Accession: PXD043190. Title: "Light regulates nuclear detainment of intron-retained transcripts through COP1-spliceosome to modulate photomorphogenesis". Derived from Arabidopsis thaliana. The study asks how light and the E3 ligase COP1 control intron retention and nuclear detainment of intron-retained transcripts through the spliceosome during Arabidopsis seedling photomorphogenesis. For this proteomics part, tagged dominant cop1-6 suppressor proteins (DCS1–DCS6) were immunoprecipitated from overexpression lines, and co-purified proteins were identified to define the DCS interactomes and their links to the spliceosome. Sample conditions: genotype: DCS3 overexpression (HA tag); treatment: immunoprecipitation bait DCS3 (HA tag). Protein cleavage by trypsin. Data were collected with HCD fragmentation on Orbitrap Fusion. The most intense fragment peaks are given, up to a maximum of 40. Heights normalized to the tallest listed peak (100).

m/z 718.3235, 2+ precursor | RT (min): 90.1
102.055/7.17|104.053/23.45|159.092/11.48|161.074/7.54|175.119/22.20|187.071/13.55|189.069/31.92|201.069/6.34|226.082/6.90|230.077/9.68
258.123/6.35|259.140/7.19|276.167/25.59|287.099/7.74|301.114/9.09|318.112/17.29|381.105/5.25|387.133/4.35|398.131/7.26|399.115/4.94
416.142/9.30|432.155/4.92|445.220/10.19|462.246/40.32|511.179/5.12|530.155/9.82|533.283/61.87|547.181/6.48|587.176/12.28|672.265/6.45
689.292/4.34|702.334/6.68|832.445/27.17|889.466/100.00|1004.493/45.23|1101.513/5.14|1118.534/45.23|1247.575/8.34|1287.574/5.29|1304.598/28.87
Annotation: 175.119 y1 +R, 276.167 y2 +T, 462.246 y3 +W, 533.283 y4 +A, 832.445 y6 +IW, 889.466 y7 +G, 1004.493 y8 +D, 1118.534 y9 +N, 1247.575 y10 +E, 1304.598 y11 +G, 189.069 b2 +MG, 318.112 b3 +E, 432.155 b4 +N, 547.181 b5 +D, 259.140 y2-NH3, 445.220 y3-NH3, 702.334 y5-NH3, 1101.513 y9-NH3, 1287.574 y11-NH3, 530.155 b5-NH3, 587.176 b6-NH3, 161.074 a2, 187.071 internal GE, 230.077 internal ND, 258.123 internal WA, 287.099 internal NDG, 301.114 internal GEN, 416.142 internal GEND, 102.055 imm. E, 104.053 imm. M, 159.092 imm. W
Possible identities:
1) MGENDGIWAWTR (almost certain)
Theoretical neutral mass: 1434.6350 Da
Precursor mass error: -1.8 ppm
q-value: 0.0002
Observed mass: 1434.632 Da